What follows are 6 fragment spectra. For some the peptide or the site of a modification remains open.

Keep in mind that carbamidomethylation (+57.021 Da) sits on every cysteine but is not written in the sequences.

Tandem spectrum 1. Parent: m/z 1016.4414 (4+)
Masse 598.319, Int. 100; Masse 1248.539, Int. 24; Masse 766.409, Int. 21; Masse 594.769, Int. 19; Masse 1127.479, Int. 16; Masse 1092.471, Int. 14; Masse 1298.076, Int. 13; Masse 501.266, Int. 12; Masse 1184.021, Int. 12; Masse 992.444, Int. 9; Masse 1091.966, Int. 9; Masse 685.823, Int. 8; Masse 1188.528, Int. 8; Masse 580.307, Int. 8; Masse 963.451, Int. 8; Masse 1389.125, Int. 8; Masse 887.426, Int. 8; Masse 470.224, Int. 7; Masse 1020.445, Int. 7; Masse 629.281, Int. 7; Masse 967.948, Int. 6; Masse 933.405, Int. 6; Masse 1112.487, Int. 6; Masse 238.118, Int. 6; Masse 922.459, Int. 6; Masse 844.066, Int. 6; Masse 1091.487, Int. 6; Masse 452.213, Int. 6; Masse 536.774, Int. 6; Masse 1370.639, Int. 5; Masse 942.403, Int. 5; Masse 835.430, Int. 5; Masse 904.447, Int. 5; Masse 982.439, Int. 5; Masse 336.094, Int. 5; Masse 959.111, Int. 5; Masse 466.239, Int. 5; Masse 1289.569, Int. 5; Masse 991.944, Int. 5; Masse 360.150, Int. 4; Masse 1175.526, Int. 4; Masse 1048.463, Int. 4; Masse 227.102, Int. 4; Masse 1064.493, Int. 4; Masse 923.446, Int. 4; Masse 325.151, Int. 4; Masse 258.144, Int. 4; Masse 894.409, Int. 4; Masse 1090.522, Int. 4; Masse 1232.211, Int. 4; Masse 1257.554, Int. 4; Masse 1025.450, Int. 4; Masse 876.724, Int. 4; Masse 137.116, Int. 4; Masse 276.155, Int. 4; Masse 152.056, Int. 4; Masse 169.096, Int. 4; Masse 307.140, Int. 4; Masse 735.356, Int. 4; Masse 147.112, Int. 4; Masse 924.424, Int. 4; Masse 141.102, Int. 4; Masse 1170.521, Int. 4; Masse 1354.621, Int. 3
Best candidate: unknown
Neutral mass: 4061.736 Da

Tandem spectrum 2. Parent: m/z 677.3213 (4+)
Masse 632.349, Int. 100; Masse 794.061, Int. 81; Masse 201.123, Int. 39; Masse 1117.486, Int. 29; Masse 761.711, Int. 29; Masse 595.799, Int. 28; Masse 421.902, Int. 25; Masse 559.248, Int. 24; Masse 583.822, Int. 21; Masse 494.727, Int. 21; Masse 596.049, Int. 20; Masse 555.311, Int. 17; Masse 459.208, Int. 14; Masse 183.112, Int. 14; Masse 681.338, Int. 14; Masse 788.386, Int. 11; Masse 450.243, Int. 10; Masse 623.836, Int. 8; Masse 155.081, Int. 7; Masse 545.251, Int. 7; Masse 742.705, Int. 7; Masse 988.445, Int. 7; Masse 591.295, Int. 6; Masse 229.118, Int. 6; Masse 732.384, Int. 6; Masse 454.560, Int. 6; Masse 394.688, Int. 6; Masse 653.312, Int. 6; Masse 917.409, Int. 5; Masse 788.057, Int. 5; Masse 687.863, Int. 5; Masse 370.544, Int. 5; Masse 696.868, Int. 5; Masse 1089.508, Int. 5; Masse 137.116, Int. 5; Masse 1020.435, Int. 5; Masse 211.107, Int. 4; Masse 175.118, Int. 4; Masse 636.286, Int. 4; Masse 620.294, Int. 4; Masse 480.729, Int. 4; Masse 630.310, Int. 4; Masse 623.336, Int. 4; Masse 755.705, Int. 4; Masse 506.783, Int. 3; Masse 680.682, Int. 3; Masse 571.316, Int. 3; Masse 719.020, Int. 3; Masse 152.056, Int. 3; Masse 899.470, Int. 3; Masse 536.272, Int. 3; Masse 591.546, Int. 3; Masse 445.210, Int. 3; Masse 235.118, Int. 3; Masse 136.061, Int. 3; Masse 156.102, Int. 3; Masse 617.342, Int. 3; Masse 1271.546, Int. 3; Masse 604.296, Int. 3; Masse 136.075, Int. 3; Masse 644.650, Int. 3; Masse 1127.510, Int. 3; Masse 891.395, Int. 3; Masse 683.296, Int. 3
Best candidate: none found
Neutral mass: 2705.256 Da

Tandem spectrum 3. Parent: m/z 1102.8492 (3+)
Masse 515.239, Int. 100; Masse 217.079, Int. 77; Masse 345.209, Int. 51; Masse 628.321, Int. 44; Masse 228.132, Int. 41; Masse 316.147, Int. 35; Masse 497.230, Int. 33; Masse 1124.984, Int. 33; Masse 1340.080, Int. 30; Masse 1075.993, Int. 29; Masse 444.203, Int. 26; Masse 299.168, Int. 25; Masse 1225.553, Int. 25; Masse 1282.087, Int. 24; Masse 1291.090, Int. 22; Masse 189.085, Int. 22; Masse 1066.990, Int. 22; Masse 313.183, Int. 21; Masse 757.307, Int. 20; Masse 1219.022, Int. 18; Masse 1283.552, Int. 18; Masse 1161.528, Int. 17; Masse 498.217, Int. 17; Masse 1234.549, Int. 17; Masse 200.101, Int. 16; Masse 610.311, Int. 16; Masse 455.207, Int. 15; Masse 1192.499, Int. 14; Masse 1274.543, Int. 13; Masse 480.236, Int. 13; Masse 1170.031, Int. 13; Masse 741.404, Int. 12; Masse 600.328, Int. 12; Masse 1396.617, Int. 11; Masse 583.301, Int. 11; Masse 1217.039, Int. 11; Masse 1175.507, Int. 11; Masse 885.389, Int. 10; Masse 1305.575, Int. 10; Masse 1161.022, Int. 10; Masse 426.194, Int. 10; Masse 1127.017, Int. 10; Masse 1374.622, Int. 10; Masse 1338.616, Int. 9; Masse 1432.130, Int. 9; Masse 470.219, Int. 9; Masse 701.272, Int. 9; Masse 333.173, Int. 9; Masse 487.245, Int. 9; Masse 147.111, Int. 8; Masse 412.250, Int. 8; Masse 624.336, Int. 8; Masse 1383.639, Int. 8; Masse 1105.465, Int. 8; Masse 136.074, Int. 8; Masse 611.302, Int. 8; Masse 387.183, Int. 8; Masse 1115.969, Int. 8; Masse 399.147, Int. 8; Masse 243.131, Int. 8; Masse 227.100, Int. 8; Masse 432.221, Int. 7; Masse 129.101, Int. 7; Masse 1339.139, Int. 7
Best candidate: SEVQAIIESTPELDMDKDLSGYKGSST[Phospho]PTK
Assignment confidence: tentative
Runners-up: SEVQAIIESTPELDMDKDLSGYKGS[Phospho]STPTK (speculative); SEVQAIIESTPELDMDKDLSGYKGSS[Phospho]TPTK (speculative)
These differ only in where the modification sits.
Protein match: C-Jun-amino-terminal kinase-interacting protein 4 (SPAG9, O60271); Neutral mass: 3305.526 Da
What each peak is for the leading candidate: 129.101 -> y1-H2O; 136.074 -> Y immonium; 147.111 -> y1; 189.085 -> a2; 200.101 -> int. QA; 217.079 -> b2; 227.100 -> int. PE; 228.132 -> int. VQ; 243.131 -> int. IE; 299.168 -> int. VQA; 313.183 -> int. QAI; 316.147 -> b3; 345.209 -> y3; 412.250 -> int. VQAI; 426.194 -> b4-H2O; 444.203 -> b4; 455.207 -> int. PELD; 487.245 -> a5; 497.230 -> b5-H2O; 498.217 -> b5-NH3; 515.239 -> b5; 600.328 -> a6; 610.311 -> b6-H2O; 611.302 -> b6-NH3; 628.321 -> b6; 701.272 -> int. PELDMD; 741.404 -> b7; 757.307 -> y7; 885.389 -> y8; 1075.993 -> y20-H3PO4^2; 1105.465 -> y10; 1115.969 -> y20-H2O^2; 1124.984 -> y20^2; 1170.031 -> y22-H3PO4^2; 1175.507 -> y21^2; 1192.499 -> y11; 1219.022 -> y22^2; 1234.549 -> y23-H3PO4^2; 1274.543 -> y23-H2O^2; 1283.552 -> y23^2; 1291.090 -> y24-H3PO4^2; 1305.575 -> y12; 1338.616 -> b25-H2O^2; 1339.139 -> b25-NH3^2; 1340.080 -> y24^2; 1396.617 -> y25^2; 1432.130 -> y26^2

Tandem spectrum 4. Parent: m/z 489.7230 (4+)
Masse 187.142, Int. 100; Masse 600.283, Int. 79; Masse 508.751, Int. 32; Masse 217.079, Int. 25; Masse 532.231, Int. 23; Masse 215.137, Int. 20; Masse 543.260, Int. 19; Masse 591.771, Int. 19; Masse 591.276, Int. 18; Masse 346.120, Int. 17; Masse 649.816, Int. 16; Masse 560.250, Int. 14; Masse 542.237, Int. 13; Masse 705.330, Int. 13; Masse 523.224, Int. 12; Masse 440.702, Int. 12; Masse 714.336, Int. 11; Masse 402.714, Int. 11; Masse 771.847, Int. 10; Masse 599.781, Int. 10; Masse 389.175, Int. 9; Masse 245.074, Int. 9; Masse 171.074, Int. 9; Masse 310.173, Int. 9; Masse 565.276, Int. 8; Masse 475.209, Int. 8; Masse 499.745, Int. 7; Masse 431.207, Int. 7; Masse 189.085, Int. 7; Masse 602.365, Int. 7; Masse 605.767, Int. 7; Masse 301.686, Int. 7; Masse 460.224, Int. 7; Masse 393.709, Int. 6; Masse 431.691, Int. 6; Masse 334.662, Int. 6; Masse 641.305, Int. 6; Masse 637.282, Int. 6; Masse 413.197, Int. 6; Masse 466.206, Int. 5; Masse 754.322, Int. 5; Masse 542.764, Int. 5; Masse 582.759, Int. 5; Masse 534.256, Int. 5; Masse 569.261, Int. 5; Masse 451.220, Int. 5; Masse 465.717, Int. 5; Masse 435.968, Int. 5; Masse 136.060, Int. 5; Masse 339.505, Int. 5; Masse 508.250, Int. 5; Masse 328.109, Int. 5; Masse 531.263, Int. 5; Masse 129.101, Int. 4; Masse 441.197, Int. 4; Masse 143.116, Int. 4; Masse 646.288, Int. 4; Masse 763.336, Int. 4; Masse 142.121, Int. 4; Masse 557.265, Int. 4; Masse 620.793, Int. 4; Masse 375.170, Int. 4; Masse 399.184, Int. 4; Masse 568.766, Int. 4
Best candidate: TLTDEVNS[Phospho]PDSDR[Label:13C(6)15N(4)]R[Label:13C(6)15N(4)]DK[Label:13C(6)15N(2)]
Assignment confidence: good
Runners-up: none found
Modified residues: phosphorylation on S8, a heavy SILAC label on R13, a heavy SILAC label on R14 and a heavy SILAC label on K16; Bond coverage: 7 of 15; Protein match: SWI/SNF complex subunit SMARCC2 (SMARCC2, Q8TAQ2); Neutral mass: 1954.863 Da
What each peak is: 187.142 -> a2; 189.085 -> int. TD-CO; 215.137 -> b2; 217.079 -> int. TD; 245.074 -> int. DE; 301.686 -> y4^2; 328.109 -> int. TDE-H2O; 339.505 -> y8^3; 346.120 -> int. TDE; 393.709 -> y6-H2O^2; 402.714 -> y6^2; 413.197 -> b4-H2O; 431.207 -> b4; 451.220 -> y7-H2O^2; 460.224 -> y7^2; 466.206 -> y11^3; 499.745 -> y8-H2O^2; 508.751 -> y8^2; 542.237 -> b5-H2O; 543.260 -> y9-H3PO4^2; 560.250 -> b5; 600.283 -> y10-H3PO4^2; 602.365 -> y4; 641.305 -> b6-H2O; 649.816 -> y11-H3PO4^2; 714.336 -> y12-H3PO4^2; 754.322 -> y12-H2O^2; 771.847 -> y13-H3PO4^2

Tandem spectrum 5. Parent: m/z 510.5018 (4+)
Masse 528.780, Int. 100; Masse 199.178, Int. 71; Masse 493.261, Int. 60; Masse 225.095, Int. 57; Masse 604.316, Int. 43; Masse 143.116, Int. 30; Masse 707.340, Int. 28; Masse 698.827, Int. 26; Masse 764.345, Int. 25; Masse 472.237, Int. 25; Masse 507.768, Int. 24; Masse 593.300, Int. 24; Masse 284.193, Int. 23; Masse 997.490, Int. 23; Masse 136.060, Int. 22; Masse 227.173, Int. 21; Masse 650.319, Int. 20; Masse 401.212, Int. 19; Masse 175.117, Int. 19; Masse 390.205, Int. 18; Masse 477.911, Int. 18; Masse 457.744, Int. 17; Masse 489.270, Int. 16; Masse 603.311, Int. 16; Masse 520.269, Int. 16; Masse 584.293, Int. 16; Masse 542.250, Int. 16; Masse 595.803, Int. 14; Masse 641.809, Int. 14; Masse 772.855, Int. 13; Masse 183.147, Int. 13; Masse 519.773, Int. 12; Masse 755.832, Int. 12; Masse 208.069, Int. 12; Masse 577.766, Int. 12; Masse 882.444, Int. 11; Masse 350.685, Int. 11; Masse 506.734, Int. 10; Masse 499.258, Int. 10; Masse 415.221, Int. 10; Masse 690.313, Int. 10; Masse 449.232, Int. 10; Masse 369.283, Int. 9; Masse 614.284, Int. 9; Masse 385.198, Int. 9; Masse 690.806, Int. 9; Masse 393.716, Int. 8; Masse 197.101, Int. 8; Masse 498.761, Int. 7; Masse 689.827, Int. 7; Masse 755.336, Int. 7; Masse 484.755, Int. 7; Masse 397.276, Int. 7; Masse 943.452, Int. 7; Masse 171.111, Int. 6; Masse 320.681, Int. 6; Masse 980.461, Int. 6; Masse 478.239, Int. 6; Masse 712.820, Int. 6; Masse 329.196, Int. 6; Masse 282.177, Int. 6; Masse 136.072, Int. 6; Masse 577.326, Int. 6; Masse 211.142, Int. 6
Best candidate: LIGLMNNEAAQES[Phospho]TRRR
Assignment confidence: fair
Runners-up: LIGLMNNEAAQEST[Phospho]RRR (speculative)
These differ only in where the modification sits.
Protein match: Serine/threonine-protein kinase VRK2 (VRK2, Q86Y07); Neutral mass: 2037.978 Da
What each peak is for the leading candidate: 143.116 -> int. IG-CO; 171.111 -> int. IG; 175.117 -> y1; 199.178 -> a2; 227.173 -> b2; 284.193 -> b3; 329.196 -> y5-H3PO4^2; 369.283 -> a4; 393.716 -> y6-H3PO4^2; 397.276 -> b4; 457.744 -> y7-H3PO4^2; 493.261 -> y8-H3PO4^2; 506.734 -> y7^2; 528.780 -> y9-H3PO4^2; 542.250 -> y8^2; 577.766 -> y9^2; 593.300 -> y10-H3PO4^2; 650.319 -> y11-H3PO4^2; 707.340 -> y12-H3PO4^2; 772.855 -> y13-H3PO4^2

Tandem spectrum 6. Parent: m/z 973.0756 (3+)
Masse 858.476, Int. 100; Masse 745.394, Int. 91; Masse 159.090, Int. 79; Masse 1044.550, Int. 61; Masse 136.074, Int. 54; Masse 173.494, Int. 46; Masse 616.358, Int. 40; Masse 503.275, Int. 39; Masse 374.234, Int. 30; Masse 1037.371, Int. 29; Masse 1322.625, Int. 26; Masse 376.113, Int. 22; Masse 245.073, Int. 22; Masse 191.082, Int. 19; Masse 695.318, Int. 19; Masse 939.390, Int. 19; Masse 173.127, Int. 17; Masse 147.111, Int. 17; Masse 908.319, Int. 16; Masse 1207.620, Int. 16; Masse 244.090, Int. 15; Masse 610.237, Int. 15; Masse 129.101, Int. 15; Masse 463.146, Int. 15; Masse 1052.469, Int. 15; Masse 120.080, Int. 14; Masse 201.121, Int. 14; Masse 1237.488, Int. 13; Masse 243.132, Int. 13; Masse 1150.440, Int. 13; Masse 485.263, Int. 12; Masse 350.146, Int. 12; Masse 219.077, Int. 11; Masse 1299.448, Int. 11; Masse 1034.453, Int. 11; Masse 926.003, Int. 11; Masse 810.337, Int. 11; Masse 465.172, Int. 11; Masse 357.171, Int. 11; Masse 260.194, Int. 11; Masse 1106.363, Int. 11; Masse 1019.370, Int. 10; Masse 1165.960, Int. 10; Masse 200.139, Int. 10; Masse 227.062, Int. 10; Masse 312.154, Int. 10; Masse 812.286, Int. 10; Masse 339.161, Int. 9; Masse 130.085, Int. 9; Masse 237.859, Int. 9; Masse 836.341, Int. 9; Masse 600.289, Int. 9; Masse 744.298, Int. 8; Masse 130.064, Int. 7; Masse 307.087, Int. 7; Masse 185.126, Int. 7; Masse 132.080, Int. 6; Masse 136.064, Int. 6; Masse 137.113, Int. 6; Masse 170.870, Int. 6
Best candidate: SIS[Phospho]QDS[Phospho]LDELSMEDYWIELENIK
Assignment confidence: fair
Runners-up: S[Phospho]ISQDS[Phospho]LDELSMEDYWIELENIK (speculative); S[Phospho]IS[Phospho]QDSLDELSMEDYWIELENIK (speculative)
These differ only in where the modification sits.
Protein match: Rho GTPase-activating protein 18 (ARHGAP18, Q8N392); Neutral mass: 2916.205 Da
What each peak is for the leading candidate: 129.101 -> y1-H2O; 130.085 -> y1-NH3; 136.074 -> Y immonium; 147.111 -> y1; 159.090 -> W immonium; 173.127 -> a2; 191.082 -> int. SM-CO; 201.121 -> b2; 219.077 -> int. SM; 227.062 -> int. DE-H2O; 243.132 -> y4-H2O^2; 244.090 -> int. QD; 245.073 -> int. DE; 260.194 -> y2; 339.161 -> int. LEN-H2O; 350.146 -> int. YW; 357.171 -> int. LEN; 374.234 -> y3; 376.113 -> int. MED; 463.146 -> int. SMED; 465.172 -> int. DYW; 485.263 -> y4-H2O; 503.275 -> y4; 616.358 -> y5; 745.394 -> y6; 858.476 -> y7; 908.319 -> b8-H3PO4; 1037.371 -> b9-H3PO4; 1044.550 -> y8; 1150.440 -> b10-H3PO4; 1207.620 -> y9; 1237.488 -> b11-H3PO4; 1322.625 -> y10

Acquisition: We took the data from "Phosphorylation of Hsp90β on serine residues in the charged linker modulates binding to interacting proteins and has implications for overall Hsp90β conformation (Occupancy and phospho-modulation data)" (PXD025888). The material is from Homo sapiens. Mass spectrometer used: Orbitrap Fusion.